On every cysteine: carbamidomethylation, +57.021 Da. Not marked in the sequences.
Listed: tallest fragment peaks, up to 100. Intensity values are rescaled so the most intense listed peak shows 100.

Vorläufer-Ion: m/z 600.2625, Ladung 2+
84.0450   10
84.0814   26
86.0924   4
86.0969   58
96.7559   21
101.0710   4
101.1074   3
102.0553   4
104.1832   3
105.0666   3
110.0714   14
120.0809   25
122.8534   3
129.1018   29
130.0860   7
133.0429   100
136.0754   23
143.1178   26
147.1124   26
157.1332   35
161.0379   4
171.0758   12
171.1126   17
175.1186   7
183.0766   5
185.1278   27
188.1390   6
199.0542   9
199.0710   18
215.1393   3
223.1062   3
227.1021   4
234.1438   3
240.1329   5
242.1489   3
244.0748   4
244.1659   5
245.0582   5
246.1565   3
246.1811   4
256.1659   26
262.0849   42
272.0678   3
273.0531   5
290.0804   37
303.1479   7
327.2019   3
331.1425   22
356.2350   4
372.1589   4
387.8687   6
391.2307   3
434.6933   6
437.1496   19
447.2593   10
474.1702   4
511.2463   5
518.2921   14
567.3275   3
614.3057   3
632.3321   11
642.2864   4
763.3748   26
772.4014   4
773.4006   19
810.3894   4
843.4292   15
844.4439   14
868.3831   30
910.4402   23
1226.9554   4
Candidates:
- CEFMNAGGSVK (0.99)
Modified residues: only the fixed ones; Bond coverage: 7 of 10; Source protein: Cystathionine beta-synthase (TRIADDRAFT_30632, B3S7J1); Neutral mass: 1198.510 Da; Residues the ladder does not order: C1-E2, G7-S9
Matched peaks: immonium E-H2O at 84.0450 | immonium K-NH3 at 84.0814 | immonium K at 101.1074 | immonium E at 102.0553 | immonium F at 120.0809 | y1-H2O at 129.1018 | y1-NH3 at 130.0860 | a1 at 133.0429 | y1 at 147.1124 | y2 at 246.1811 | a2 at 262.0849 | b2-H2O at 272.0678 | b2 at 290.0804 | b3 at 437.1496 | y5 at 447.2593 | y10-H2O++ at 511.2463 | y6 at 518.2921 | y7 at 632.3321 | y8 at 763.3748 | y9 at 910.4402

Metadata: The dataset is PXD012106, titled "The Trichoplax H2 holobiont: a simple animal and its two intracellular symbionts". The biological source of the sample is Trichoplax sp. H2. Conditions of this sample: material: whole animals. The proteins were cleaved with trypsin. The mass spectrometer used was Q Exactive, with HCD as the fragmentation method.